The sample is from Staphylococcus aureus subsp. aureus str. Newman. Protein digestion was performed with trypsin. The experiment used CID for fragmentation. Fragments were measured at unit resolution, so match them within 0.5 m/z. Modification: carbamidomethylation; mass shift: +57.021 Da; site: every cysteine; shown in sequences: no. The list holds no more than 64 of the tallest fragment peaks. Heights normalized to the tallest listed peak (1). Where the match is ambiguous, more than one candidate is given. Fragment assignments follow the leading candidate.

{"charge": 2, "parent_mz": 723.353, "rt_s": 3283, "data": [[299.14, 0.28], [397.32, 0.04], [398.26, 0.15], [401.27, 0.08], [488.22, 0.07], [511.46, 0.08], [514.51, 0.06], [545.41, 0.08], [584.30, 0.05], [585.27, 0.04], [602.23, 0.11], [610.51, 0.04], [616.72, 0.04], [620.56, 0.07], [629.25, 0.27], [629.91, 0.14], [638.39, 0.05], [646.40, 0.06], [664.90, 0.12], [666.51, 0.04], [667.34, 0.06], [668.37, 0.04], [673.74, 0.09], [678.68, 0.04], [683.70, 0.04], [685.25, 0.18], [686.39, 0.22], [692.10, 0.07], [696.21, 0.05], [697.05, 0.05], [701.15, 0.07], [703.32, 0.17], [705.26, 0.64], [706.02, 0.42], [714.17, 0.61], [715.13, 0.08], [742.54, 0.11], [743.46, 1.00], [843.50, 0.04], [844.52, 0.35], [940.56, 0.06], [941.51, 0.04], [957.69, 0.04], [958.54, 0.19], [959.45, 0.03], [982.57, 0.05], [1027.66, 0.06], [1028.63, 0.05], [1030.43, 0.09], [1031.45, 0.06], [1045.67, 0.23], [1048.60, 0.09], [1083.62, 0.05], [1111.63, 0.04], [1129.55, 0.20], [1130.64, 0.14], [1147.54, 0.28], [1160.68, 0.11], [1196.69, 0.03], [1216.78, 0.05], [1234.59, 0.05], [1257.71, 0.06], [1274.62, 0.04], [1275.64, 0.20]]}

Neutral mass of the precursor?
The m/z less the proton mass (1.00728), all multiplied by 2, is 1444.691 Da.

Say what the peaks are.
299.14 y3 +SGK[Label:13C(6)15N(2)] | 398.26 y4 +V | 545.41 y5 +F | 646.40 y6 +T | 743.46 y7 +P | 844.52 y8 +T | 958.54 y9 +N | 1045.67 y10 +S | 1160.68 y11 +D | 1275.64 y12 +D | 638.39 y12++ | 673.74 y13++ +A | 401.27 b4 | 488.22 b5 +S | 602.23 b6 +N | 703.32 b7 +T | 1048.60 b10 +PTF | 1147.54 b11 +V | 1234.59 b12 +S | 940.56 y9-H2O | 1027.66 y10-H2O | 1257.71 y12-H2O | 664.90 y13-H2O++ | 584.30 b6-H2O | 685.25 b7-H2O | 686.39 b7-NH3 | 1030.43 b10-H2O | 1129.55 b11-H2O | 1274.62 b13-NH3 | 714.17 precursor-H2O++ | 959.45 y9 isotope | 1130.64 b11-H2O isotope

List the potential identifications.
VADDSNTPTFVSGK[Label:13C(6)15N(2)] (0.99)

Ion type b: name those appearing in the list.
b4, b5, b6, b7, b10, b11 and b12.